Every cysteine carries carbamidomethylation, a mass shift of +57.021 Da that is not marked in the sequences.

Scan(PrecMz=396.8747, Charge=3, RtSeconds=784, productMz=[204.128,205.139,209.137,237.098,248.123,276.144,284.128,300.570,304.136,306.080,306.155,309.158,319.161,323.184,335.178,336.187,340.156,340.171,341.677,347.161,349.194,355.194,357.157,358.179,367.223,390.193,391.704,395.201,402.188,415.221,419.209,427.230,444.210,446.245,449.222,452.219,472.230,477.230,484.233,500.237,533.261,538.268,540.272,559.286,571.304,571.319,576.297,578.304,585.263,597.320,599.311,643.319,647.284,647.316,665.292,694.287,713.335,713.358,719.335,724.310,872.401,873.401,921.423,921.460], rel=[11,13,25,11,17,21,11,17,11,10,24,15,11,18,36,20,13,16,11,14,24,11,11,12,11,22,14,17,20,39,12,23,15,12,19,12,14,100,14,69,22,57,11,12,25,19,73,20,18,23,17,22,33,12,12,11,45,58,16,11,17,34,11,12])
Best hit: IGPAHHVSADGK
How sure: 0.99
Modifications: none | Bond coverage: 8 of 11 | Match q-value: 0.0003 | Source protein: NADH-quinone oxidoreductase chain E (nuoE, A0A0H3C808) | Order taken from the database: A4-H5, D10-K12
Labelled peaks: 477.230: y5 | 576.297: y6 | 713.358: y7 | 538.268: y11++ | 306.155: PAH internal | 390.193: y4 | 395.201: HVSA internal | 340.171: y10+++ | 921.460: y9 | 452.219: y9-H2O++ | 319.161: y3

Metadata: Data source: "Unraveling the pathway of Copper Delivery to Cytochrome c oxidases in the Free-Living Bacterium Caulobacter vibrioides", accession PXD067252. organism=Caulobacter vibrioides NA1000. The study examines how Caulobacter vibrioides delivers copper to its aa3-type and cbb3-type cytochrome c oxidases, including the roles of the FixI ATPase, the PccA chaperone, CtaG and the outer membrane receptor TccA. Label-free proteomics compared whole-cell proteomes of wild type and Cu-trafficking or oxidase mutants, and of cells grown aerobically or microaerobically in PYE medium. Sample details: strain: NA1000; material: whole cells. The digest was prepared with trypsin. The mass spectrometer used for acquisition was timsTOF Pro.